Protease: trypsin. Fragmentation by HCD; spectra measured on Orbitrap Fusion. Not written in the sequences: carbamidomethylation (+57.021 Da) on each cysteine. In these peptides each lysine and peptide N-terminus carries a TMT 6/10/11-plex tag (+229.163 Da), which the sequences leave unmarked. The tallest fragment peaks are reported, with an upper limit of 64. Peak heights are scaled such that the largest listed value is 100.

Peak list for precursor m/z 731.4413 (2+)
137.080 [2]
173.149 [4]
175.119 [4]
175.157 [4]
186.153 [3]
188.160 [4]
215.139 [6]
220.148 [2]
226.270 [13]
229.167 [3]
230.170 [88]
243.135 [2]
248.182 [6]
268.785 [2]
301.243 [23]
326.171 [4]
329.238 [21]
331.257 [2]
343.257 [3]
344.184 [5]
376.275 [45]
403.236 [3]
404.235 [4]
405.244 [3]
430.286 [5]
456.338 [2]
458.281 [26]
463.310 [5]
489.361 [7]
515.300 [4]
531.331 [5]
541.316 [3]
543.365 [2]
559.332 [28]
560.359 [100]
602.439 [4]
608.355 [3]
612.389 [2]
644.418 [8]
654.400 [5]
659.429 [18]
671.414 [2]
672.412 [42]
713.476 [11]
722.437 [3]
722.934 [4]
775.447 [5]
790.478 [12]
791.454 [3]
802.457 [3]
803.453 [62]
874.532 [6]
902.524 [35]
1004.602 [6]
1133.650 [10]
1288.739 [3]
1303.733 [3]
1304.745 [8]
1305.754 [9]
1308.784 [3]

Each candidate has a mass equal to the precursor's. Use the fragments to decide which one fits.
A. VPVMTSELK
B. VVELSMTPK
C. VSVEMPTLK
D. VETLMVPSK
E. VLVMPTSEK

D; VETLMVPSK.

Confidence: 99%
Fragment annotation: 560.359 y3, 230.170 tag ion, 803.453 b5, 376.275 y1, 672.412 b4, 902.524 b6, 559.332 b3, 458.281 b2, 301.243 a1, 329.238 b1, 659.429 y4, 790.478 y5, 1133.650 y8, 644.418 a4, 874.532 a6, 215.139 internal TL, 1004.602 y7, 531.331 a3, 654.400 b4-H2O, 344.184 internal ETL, 430.286 a2, 463.310 y2, 326.171 internal ETL-H2O, 722.934 parent-NH3++, 541.316 b3-H2O, 722.437 parent-H2O++